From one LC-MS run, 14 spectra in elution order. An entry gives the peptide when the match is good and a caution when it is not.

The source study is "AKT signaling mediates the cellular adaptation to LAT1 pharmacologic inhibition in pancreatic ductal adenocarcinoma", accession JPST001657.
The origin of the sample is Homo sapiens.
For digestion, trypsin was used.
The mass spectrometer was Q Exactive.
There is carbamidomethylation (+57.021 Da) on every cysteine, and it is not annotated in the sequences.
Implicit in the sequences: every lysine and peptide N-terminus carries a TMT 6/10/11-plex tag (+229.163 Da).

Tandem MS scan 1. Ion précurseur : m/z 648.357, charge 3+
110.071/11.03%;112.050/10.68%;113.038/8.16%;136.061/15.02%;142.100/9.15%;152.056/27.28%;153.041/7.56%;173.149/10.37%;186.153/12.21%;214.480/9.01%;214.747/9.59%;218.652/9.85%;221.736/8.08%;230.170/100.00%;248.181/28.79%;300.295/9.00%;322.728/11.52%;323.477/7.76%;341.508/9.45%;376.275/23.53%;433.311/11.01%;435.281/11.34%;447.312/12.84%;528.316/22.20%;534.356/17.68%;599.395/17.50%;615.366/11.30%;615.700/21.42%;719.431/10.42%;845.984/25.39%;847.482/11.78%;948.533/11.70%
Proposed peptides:
1. KGPSS[+79.9663]TGASGQAK, 0.55
2. KGPS[+79.9663]STGASGQAK, 0.40
3. KGPSST[+79.9663]GASGQAK, 0.05
Peak labels, assuming the first: whole tag 230.170, b2(2+) 322.728, y1 376.275, y2 447.312, b7-H3PO4(2+) 528.316, y4-NH3 615.366, p-H3PO4(3+) 615.700, y7 847.482, y8 948.533

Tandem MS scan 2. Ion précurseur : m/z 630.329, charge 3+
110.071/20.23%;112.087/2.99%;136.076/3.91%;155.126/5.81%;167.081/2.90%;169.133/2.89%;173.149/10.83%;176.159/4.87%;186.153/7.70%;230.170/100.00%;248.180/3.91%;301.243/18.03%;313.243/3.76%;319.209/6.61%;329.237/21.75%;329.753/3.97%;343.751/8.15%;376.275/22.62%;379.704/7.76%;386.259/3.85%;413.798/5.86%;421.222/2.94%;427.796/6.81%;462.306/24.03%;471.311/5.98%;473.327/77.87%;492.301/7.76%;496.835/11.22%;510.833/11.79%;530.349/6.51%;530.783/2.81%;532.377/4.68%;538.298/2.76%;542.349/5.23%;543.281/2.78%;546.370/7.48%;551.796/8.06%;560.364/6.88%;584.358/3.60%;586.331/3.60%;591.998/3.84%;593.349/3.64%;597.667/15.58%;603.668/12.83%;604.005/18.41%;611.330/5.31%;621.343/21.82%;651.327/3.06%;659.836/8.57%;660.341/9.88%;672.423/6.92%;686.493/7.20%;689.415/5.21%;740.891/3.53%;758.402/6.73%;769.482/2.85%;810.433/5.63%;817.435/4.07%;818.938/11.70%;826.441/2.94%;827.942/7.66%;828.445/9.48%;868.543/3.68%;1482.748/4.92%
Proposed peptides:
1. VYEHTSRFS[+79.9663]PK, 0.90
Peak labels: imm. H 110.071, imm. R-NH3 112.087, imm. Y 136.076, whole tag 230.170, a1 301.243, b1 329.237, y1 376.275, b4(2+) 379.704, b5-H2O(2+) 421.222, y2 473.327, b2 492.301, y3-H3PO4 542.349, b7-NH3(2+) 543.281, b7(2+) 551.796, a3 593.349, p-H3PO4(3+) 597.667, b3 621.343, b9-H3PO4(2+) 659.836, b9-H3PO4(2+) 13C 660.341, y4-H3PO4 689.415, b4 758.402

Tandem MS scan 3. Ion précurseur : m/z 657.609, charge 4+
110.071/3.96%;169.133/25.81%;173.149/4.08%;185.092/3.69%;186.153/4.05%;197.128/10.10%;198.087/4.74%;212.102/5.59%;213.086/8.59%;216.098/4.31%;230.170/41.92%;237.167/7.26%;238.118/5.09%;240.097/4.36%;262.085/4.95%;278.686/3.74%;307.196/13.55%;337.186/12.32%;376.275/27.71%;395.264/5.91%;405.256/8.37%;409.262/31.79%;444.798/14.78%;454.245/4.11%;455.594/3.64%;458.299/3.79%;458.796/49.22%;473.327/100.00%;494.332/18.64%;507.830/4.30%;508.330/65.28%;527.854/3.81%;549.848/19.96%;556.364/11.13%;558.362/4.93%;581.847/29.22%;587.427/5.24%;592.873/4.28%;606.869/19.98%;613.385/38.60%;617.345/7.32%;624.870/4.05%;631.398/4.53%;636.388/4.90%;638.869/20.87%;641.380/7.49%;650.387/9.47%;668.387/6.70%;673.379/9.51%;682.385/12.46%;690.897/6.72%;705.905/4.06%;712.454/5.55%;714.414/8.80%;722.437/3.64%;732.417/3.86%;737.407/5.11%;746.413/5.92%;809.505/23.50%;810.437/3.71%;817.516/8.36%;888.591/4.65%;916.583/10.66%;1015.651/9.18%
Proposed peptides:
1. KTEVVM[+15.9949]NSQQTPVGT[+79.9663]PK, 0.99
Peak labels: internal PV-CO 169.133, internal PV 197.128, internal SQ-H2O 198.087, internal SQ 216.098, whole tag 230.170, y2(2+) 237.167, internal M[+15.9949]N 262.085, y3-H3PO4(2+) 278.686, y4-H3PO4(2+) 307.196, y1 376.275, y6-H3PO4(2+) 405.256, b3(2+) 409.262, y6(2+) 454.245, b4(2+) 458.796, y2 473.327, b5(2+) 508.330, y3-H3PO4 556.364, b6(2+) 581.847, b1 587.427, y4-H3PO4 613.385, b7(2+) 638.869, b8-H2O(2+) 673.379, b8(2+) 682.385, y5-H3PO4 712.454, b9-H2O(2+) 737.407, b9(2+) 746.413, y6-H3PO4 809.505, y5 810.437, b3 817.516, a4 888.591, b4 916.583, b5 1015.651

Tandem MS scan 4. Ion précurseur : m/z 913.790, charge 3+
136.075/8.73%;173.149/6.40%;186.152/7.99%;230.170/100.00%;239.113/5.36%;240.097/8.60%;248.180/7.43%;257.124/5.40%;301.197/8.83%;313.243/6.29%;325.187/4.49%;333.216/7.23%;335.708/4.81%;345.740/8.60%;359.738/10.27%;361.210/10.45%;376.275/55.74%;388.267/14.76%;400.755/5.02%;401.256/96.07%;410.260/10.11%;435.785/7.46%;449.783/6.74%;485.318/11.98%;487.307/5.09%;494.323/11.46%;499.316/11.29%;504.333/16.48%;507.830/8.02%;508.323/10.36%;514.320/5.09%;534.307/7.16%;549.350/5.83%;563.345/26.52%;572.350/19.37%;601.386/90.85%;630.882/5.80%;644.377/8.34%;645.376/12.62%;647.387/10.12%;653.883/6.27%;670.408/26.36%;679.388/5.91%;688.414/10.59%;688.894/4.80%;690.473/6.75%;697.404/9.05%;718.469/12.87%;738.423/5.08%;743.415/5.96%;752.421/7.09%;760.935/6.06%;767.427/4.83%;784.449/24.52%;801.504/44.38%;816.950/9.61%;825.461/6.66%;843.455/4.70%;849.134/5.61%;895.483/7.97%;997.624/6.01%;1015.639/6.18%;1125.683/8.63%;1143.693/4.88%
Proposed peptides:
1. MKT[+79.9663]PVQYSQQQNS[+79.9663]PQK, 0.55
2. MKTPVQYS[+79.9663]QQQNS[+79.9663]PQK, 0.40
Peak labels, assuming the first: imm. Y 136.075, whole tag 230.170, internal QQ 257.124, y3(2+) 301.197, internal PVQ 325.187, a1 333.216, y4-H3PO4(2+) 335.708, b2(2+) 359.738, b1 361.210, y1 376.275, b3-H3PO4(2+) 401.256, b4-H3PO4(2+) 449.783, y2-NH3 487.307, b5-H3PO4(2+) 499.316, y2 504.333, b6-H3PO4(2+) 563.345, y3 601.386, y4-H3PO4 670.408, a2 690.473, b2 718.469, b9-H3PO4(2+) 752.421, y5-H3PO4 784.449, b3-H3PO4 801.504, b5-H3PO4 997.624, b6-H3PO4 1125.683

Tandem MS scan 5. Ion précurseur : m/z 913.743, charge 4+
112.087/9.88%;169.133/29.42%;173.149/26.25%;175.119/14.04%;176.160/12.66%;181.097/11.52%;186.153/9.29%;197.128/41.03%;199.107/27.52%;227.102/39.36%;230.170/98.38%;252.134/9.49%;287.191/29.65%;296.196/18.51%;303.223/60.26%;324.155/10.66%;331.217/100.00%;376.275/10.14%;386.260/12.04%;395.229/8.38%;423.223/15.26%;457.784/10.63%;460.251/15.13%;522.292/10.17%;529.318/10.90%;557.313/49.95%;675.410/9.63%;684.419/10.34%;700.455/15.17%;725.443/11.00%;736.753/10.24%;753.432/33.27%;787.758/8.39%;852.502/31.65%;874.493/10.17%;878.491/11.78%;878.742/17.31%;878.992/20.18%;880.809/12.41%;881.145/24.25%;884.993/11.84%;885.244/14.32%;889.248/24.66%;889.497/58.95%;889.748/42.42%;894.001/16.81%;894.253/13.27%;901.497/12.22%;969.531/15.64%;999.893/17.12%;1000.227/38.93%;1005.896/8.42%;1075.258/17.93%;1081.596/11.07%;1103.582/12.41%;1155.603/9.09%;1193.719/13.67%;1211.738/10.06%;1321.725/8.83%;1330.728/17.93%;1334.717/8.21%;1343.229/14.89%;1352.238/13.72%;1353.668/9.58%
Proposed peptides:
1. TPEPVVPTAPELRPSTSTDRPVT[+79.9663]PKPTSR, 0.25
2. TPEPVVPTAPELRPS[+79.9663]TSTDRPVTPKPTSR, 0.15
3. TPEPVVPTAPELRPSTS[+79.9663]TDRPVTPKPTSR, 0.15
4. TPEPVVPTAPELRPST[+79.9663]STDRPVTPKPTSR, 0.10
Peak labels, assuming the first: imm. R-NH3 112.087, y1 175.119, whole tag 230.170, internal PVV 296.196, a1 303.223, internal PEP 324.155, b1 331.217, internal PEPV 423.223, y6(2+) 457.784, y4 460.251, internal PEPVV 522.292, a3 529.318, b3 557.313, y10-H3PO4(2+) 675.410, a5 725.443, b5 753.432, b20(3+) 787.758, b6 852.502, p-H3PO4(4+) 889.248, p-H3PO4(4+) 13C 889.497, p-H3PO4(4+) 13C2 889.748, y16-H3PO4(2+) 969.531, y9-H3PO4 1193.719

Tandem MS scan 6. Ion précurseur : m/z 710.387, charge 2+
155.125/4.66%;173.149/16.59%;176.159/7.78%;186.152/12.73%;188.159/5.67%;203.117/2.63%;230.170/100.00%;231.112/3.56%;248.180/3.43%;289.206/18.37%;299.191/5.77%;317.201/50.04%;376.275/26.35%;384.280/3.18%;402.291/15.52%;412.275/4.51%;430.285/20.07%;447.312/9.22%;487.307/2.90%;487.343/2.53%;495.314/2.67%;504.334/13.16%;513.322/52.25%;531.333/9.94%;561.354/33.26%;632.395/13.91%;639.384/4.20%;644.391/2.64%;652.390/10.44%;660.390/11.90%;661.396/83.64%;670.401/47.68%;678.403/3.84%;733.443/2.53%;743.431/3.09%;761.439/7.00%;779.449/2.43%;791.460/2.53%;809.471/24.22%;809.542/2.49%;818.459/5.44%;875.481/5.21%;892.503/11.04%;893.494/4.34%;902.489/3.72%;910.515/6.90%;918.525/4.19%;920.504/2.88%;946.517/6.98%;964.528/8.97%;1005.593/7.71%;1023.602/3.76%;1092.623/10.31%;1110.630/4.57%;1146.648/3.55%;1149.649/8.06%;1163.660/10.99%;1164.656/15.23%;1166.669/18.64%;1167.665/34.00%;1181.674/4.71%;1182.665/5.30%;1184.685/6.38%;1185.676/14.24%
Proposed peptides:
1. SLTFT[+79.9663]GGAK, 0.75
2. SLT[+79.9663]FTGGAK, 0.25
Peak labels, assuming the first: whole tag 230.170, a1 289.206, b1 317.201, y1 376.275, a2 402.291, b2-H2O 412.275, b2 430.285, y2 447.312, y3-NH3 487.307, y3 504.334, b3-H2O 513.322, b3 531.333, y4 561.354, y5-H3PO4 644.391, b4-H2O 660.390, p-H3PO4(2+) 661.396, b4 678.403, b5-H3PO4 761.439, y6-H3PO4 791.460, b6-H3PO4 818.459, b7-H3PO4 875.481, y7-H3PO4 892.503, b8-H3PO4 946.517, y8-H3PO4 1005.593

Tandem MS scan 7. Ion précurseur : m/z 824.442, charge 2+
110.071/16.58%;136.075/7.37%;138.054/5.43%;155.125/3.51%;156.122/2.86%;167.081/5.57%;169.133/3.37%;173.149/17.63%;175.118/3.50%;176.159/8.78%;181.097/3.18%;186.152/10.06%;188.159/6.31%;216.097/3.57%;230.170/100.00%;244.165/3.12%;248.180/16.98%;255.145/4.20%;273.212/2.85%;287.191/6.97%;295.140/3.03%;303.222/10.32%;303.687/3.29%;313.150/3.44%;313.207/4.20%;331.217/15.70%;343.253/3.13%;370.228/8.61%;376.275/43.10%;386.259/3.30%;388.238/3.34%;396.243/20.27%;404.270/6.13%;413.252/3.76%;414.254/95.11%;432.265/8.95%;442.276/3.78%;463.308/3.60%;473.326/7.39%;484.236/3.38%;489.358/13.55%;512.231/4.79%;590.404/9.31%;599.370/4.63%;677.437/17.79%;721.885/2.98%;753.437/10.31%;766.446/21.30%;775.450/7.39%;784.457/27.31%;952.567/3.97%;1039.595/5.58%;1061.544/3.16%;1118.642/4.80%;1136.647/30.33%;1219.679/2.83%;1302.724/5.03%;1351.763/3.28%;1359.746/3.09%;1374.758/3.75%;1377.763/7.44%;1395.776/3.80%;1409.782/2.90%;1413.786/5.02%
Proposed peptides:
1. TT[+79.9663]PSQFSTLK, 0.98
Peak labels: whole tag 230.170, internal PSQ-H2O 295.140, a1 303.222, internal PSQ 313.150, b1 331.217, y1 376.275, b2-H3PO4 414.254, a2 484.236, y2 489.358, b2 512.231, y3 590.404, y4 677.437, p-H3PO4(2+) 775.450, y6 952.567, y7 1039.595, b8-H3PO4 1061.544, y8-H2O 1118.642, y8 1136.647, y9-H3PO4 1219.679

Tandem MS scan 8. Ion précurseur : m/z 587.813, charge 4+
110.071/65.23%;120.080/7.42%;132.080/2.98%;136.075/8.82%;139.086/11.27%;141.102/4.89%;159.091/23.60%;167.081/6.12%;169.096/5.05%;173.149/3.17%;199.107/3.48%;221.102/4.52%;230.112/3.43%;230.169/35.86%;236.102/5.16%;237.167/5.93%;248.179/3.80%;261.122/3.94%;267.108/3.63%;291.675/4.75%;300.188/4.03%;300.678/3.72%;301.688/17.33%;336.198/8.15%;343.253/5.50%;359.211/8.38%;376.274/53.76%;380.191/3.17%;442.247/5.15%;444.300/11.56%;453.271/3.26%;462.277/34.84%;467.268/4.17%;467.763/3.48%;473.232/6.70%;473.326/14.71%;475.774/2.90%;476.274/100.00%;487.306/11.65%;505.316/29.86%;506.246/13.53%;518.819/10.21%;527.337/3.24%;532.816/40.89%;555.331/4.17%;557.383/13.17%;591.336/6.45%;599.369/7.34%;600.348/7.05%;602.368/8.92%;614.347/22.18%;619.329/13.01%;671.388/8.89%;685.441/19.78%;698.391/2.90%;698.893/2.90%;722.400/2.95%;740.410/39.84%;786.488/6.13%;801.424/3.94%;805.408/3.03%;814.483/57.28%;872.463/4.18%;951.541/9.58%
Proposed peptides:
1. LTIQEHLYPAPSS[+79.9663]PEK, 0.98
Peak labels: imm. H 110.071, imm. Y 136.075, internal PA-CO 141.102, internal PA 169.096, whole tag 230.169, internal YP 261.122, internal EH 267.108, y3(2+) 301.688, y4-H3PO4(2+) 336.198, b1 343.253, y1 376.274, internal EHL 380.191, b2 444.300, b6-H2O(2+) 467.268, b6-NH3(2+) 467.763, b6(2+) 476.274, y2-H2O 487.306, y2 505.316, b7(2+) 532.816, b3 557.383, y3 602.368, b8(2+) 614.347, y4-H3PO4 671.388, b4 685.441, b10(2+) 698.391, b10(2+) 13C 698.893, a5 786.488, b5 814.483, b6 951.541

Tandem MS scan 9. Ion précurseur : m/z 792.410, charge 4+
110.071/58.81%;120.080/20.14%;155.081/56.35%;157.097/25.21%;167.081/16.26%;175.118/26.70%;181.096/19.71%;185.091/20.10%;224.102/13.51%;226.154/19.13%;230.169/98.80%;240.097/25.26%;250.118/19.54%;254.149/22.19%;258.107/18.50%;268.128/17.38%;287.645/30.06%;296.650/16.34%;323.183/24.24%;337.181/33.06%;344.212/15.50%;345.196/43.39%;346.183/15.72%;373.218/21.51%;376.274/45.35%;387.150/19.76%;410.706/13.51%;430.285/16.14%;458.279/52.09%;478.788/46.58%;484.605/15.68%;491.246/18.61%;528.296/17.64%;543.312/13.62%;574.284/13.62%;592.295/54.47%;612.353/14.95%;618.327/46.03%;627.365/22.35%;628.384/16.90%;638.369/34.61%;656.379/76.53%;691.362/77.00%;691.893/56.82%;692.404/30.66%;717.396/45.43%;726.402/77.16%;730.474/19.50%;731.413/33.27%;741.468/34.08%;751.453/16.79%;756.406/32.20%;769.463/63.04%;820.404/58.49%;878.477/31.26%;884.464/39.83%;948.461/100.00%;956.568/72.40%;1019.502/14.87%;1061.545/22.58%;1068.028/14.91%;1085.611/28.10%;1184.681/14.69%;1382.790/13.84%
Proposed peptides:
1. NM[+15.9949]TVEQLLTGSPTS[+79.9663]PTVEPEKPTR, 0.85
2. NM[+15.9949]TVEQLLTGS[+79.9663]PTSPTVEPEKPTR, 0.05
Peak labels, assuming the first: y1 175.118, whole tag 230.169, b1 344.212, y3 373.218, y6(2+) 478.788, b2 491.246, b3-CH4SO 528.296, y7(2+) 543.312, b3-H2O 574.284, b3 592.295, b4-CH4SO 627.365, b4 691.362, y10(2+) 691.893, y11-H3PO4(2+) 726.402, y4 730.474, b5-CH4SO 756.406, b5 820.404, b6-CH4SO 884.464, b6 948.461, y6 956.568, b7 1061.545, y7 1085.611, y8 1184.681, y10 1382.790

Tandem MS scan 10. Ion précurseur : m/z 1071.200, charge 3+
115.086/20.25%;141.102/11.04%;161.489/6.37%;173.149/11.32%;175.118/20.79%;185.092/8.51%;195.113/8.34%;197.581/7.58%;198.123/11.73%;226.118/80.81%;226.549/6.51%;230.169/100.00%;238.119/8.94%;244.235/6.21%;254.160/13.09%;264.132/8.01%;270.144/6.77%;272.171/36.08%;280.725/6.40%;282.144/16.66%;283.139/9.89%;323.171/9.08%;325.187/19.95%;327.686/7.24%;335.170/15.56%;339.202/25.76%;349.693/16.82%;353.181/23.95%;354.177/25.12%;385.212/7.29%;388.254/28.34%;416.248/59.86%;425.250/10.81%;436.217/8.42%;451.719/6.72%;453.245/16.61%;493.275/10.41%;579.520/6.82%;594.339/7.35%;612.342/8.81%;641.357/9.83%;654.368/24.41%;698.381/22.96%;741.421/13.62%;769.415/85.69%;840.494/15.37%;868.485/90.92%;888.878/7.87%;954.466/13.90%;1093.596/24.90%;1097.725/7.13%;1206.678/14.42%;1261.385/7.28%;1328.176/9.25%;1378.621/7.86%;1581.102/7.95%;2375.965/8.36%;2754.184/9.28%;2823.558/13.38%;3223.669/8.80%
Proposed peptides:
1. WPQGAVPQLPPSAPATSEMTTT[+79.9663]PERPR, 0.55
2. WPQGAVPQLPPSAPATS[+79.9663]EMTTTPERPR, 0.10
3. WPQGAVPQLPPSAPATSEMTT[+79.9663]TPERPR, 0.10
4. WPQGAVPQLPPSAPATSEMT[+79.9663]TTPERPR, 0.10
Peak labels, assuming the first: y1 175.118, whole tag 230.169, y2-H2O 254.160, internal PPS-H2O 264.132, internal PAT 270.144, y2 272.171, internal PPS 282.144, internal PQG 283.139, internal VPQ 325.187, y5(2+) 327.686, internal PQL 339.202, internal PPSA 353.181, internal PQGA 354.177, a1 388.254, b1 416.248, internal PQGAV 453.245, b3 641.357, y5 654.368, b4 698.381, a5 741.421, b5 769.415, a6 840.494, b6 868.485, y18-H3PO4(2+) 954.466, b8 1093.596, b9 1206.678

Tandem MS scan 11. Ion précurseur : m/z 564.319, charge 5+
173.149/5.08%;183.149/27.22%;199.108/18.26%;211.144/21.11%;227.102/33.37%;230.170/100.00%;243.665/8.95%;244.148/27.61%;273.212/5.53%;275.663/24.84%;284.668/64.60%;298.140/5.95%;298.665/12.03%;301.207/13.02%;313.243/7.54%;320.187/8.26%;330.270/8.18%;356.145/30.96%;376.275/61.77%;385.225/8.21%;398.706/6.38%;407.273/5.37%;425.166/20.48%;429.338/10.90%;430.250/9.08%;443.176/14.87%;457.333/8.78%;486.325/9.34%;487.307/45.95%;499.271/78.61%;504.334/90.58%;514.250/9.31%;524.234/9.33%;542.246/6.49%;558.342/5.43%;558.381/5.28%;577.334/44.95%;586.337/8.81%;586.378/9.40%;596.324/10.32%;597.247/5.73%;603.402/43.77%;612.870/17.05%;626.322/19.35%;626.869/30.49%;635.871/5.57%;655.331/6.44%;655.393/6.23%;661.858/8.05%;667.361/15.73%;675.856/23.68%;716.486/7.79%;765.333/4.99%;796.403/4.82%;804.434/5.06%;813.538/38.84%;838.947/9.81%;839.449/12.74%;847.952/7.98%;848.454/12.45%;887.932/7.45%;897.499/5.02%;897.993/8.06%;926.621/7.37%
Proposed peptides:
1. AES[+79.9663]PAEKVPEESVLPLVQK, 0.99
Peak labels: internal LP-CO 183.149, internal PE-CO 199.108, internal LP 211.144, internal PE 227.102, whole tag 230.170, a1 273.212, internal PAE 298.140, b1 301.207, internal PEE 356.145, y1 376.275, y5(2+) 407.273, internal KV-CO 429.338, b2 430.250, internal PEES 443.176, internal KV 457.333, y2-H2O 486.325, y2-NH3 487.307, b3-H3PO4 499.271, y2 504.334, internal PEESV 542.246, internal AEK 558.342, b7-H3PO4(2+) 577.334, y3-NH3 586.378, b4-H3PO4 596.324, b3 597.247, y3 603.402, y9-NH3(2+) 612.870, b7(2+) 626.322, b8-H3PO4(2+) 626.869, internal PEESVL 655.331, internal PAEK 655.393, b5-H3PO4 667.361, b8(2+) 675.856, y4 716.486, b5 765.333, b6-H3PO4 796.403, b11-H3PO4(2+) 804.434, y5 813.538, b12-H3PO4(2+) 847.952, b12-H3PO4(2+) 13C 848.454, b12-H2O(2+) 887.932, y6 926.621

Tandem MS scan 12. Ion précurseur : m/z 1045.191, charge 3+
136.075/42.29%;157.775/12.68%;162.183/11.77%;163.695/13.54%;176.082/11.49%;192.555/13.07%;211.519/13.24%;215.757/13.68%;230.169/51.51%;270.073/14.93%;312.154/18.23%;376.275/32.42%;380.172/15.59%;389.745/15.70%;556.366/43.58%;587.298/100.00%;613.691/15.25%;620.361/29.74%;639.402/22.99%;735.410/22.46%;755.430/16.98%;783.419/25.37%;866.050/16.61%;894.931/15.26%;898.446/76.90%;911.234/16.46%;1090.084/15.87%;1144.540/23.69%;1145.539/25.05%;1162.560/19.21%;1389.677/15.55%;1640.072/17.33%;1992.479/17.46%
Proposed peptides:
1. NENPVDYTVQIPPSTTYAIT[+79.9663]PM[+15.9949]K, 0.80
Peak labels: imm. Y 136.075, whole tag 230.169, internal PVD 312.154, y1 376.275, y3-CH4SO 556.366, b3 587.298, y3 620.361, b5 783.419, b6 898.446, b8-H2O 1144.540, b8-NH3 1145.539, b8 1162.560, b10 1389.677

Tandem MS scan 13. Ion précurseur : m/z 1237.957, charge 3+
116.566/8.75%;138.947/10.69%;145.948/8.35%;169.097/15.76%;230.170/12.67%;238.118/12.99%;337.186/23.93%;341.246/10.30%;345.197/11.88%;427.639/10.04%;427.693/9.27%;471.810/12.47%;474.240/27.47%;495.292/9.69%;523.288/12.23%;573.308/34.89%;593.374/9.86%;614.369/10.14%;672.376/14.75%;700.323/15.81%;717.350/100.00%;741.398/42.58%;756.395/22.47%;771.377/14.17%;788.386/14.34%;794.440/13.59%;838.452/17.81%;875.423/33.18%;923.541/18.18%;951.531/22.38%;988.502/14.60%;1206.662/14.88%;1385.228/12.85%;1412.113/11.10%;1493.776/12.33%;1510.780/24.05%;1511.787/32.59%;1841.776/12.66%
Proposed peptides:
1. DEVVS[+79.9663]PLPSALQGPSGSLSAPPAASVISAPPSSSSR, 0.90
Peak labels: internal AP 169.097, whole tag 230.170, internal APPA 337.186, b1 345.197, b2 474.240, internal PPAASV 523.288, b3 573.308, b4 672.376, y7-NH3 700.323, y7 717.350, b5-H3PO4 741.398, y8 788.386, b6-H3PO4 838.452, y9 875.423, b7-H3PO4 951.531, y10 988.502, b10-H3PO4 1206.662, y16-NH3 1493.776, y16 1510.780, y16 13C 1511.787

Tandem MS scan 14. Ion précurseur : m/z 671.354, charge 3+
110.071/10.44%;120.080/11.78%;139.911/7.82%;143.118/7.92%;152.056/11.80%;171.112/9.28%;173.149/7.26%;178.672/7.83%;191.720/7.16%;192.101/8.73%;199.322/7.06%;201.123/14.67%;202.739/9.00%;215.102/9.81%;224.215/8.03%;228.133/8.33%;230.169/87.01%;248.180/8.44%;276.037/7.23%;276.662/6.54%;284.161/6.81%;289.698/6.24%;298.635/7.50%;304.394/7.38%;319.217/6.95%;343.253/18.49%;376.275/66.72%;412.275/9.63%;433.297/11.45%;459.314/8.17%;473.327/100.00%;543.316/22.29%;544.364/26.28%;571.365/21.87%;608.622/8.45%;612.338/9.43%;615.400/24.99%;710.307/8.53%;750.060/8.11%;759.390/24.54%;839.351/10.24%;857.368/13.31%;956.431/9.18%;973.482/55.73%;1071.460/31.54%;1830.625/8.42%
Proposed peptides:
1. IS[+79.9663]MSEVDLNVAAPK, 0.98
Peak labels: internal VA-CO 143.118, internal VA 171.112, internal VD 215.102, internal LN 228.133, whole tag 230.169, b1 343.253, y1 376.275, b2-H3PO4 412.275, y2 473.327, b3-H3PO4 543.316, y3 544.364, y4 615.400, b4-H2O 710.307, b5-H3PO4 759.390, b5-H2O 839.351, b5 857.368, b6 956.431, b7-H3PO4 973.482, b7 1071.460